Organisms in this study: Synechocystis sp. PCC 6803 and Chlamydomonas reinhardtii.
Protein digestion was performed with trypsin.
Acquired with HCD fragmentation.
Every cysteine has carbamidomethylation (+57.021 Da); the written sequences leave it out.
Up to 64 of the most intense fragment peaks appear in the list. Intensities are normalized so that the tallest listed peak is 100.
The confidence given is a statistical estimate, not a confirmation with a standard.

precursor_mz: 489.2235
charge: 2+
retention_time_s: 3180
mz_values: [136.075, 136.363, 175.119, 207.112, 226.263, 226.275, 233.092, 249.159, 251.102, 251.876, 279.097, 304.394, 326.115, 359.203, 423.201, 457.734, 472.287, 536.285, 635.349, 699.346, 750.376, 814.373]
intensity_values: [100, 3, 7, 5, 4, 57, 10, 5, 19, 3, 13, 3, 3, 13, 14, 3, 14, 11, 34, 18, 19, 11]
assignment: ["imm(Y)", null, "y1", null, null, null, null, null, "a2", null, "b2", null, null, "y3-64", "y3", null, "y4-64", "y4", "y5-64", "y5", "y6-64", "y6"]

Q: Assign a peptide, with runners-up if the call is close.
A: {"YDYLTM(ox)R": "secure"}

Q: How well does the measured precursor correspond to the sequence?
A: Expected m/z 489.2235; deviation 0.0 ppm.

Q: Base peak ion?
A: m/z 136.075, ion imm(Y), the immonium ion of tyrosine.